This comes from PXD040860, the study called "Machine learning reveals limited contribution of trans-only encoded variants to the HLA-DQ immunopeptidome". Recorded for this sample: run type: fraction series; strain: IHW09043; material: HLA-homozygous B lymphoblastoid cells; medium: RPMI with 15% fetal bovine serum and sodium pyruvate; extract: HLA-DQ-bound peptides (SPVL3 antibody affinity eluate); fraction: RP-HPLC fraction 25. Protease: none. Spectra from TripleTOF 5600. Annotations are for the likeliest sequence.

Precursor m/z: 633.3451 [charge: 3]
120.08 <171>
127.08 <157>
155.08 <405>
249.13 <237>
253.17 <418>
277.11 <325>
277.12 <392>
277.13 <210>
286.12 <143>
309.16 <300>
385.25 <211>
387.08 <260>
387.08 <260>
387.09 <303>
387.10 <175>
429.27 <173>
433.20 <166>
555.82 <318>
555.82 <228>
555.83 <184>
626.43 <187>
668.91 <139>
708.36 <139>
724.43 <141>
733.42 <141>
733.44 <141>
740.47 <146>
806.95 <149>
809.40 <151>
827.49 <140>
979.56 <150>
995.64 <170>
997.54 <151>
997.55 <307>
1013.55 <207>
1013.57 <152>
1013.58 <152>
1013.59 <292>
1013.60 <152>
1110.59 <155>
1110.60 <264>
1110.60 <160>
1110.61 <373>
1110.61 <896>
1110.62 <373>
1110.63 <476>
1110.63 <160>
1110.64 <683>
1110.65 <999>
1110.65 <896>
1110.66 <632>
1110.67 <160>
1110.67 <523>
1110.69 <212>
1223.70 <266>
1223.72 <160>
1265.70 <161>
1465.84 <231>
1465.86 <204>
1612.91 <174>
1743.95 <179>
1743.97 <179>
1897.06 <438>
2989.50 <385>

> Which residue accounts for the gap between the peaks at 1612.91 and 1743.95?
The gap amounts to 131.04; the matching residue is methionine (M) at residue mass 131.04.

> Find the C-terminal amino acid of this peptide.
Leucine or isoleucine, symbol L/I.

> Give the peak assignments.
385.25 -> y3 +PRL | 626.43 -> y5 +KI | 740.47 -> y6 +N | 827.49 -> y7 +S | 1013.58 -> y9 +GE | 1110.63 -> y10 +P | 555.82 -> y10^2+ | 1223.70 -> y11 +L | 668.91 -> y12^2+ +L | 1465.84 -> y13 +E | 733.42 -> y13^2+ | 1612.91 -> y14 +F | 806.95 -> y14^2+ | 1743.95 -> y15 +M | 155.08 -> b2 +GP | 286.12 -> b3 +M | 433.20 -> b4 +F | 724.43 -> y13-H2O^2+ | 127.08 -> a2 | 120.08 -> imm F

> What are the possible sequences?
1. GPMFELLPGESNKIPRL, probability 99%

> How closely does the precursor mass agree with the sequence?
The error is +0.2 ppm, given a calculated m/z of 633.3450.

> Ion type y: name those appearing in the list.
y3, y5, y6, y7, y9, y10, y11, y12, y13, y14 and y15.